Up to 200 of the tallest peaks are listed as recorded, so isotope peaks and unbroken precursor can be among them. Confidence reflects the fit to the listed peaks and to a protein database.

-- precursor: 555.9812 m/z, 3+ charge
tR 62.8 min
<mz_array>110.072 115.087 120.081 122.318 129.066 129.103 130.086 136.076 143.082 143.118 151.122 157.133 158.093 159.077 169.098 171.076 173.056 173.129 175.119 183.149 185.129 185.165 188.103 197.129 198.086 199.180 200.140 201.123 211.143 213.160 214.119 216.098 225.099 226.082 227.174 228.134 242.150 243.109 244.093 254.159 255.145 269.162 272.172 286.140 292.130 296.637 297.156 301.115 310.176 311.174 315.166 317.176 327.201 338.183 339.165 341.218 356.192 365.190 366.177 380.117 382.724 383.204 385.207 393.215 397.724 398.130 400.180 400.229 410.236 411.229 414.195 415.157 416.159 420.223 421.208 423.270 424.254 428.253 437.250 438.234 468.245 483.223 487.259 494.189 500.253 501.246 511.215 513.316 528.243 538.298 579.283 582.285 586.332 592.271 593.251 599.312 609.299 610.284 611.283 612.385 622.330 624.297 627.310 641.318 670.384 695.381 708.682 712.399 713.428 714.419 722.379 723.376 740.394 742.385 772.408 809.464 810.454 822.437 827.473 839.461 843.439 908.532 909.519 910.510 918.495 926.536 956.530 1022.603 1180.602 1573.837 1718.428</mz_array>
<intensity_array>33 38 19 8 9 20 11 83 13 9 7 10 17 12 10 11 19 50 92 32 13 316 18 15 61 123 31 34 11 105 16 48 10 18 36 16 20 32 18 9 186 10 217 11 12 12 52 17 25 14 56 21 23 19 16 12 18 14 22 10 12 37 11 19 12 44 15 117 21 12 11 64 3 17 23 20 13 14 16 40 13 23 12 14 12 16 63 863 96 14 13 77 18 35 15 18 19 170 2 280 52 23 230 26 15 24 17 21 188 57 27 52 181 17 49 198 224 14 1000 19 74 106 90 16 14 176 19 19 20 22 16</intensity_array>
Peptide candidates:
1. VLGDQNLVNTVLQPR	high
PTMs: none
Molecular formula: C72H124N22O23
Monoisotopic mass: 1664.9210 Da
Cleavages seen: 11 of 14
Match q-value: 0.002
Precursor neutral mass: 1664.922 Da
Stretches of unproven order: V1-L2, G3-D4, Q5-N6
Ions assigned:
- y(1), 175.119
- y(2), 272.172
- y(3), 400.229
- y(4), 513.316
- y(5), 612.385
- y(6), 713.428
- y(7), 827.473
- y(8), 926.536
- b(2), 213.160
- b(4), 385.207
- b(6), 627.310
- b(7), 740.394
- b(8), 839.461
- y(1)-NH3, 158.093
- y(2)-H2O, 254.159
- y(2)-NH3, 255.145
- y(3)-NH3, 383.204
- y(7)-H2O, 809.464
- y(7)-NH3, 810.454
- y(8)-H2O, 908.532
- y(8)-NH3, 909.519
- y(9)-NH3, 1022.603
- b(6)-H2O, 609.299
- b(6)-NH3, 610.284
- b(7)-H2O, 722.379
- b(7)-NH3, 723.376
- b(8)-NH3, 822.437
- a(2), 185.165
- a(6), 599.312
- a(7), 712.399
- internal GD, 173.056
- internal TV-CO, 173.129
- internal NT-CO, 188.103
- internal NT-H2O, 198.086
- internal NL-CO, 200.140
- internal TV, 201.123
- internal VN, 214.119
- internal NT, 216.098
- internal NL, 228.134
- internal LQ, 242.150
- internal QN, 243.109
- internal DQ, 244.093
- internal LGD, 286.140
- internal VNT-H2O, 297.156
- internal GDQ, 301.115
- internal VNT, 315.166
- internal NLV, 327.201
- internal VLQ, 341.218
- internal QNL, 356.192
- internal GDQN, 415.157
- internal LVNT, 428.253
- internal GDQN iso1, 416.159
- b(6)-NH3 iso1, 611.283

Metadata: This sample is of Apis mellifera origin. The proteins underwent trypsin digestion. The instrument in this experiment was Q Exactive.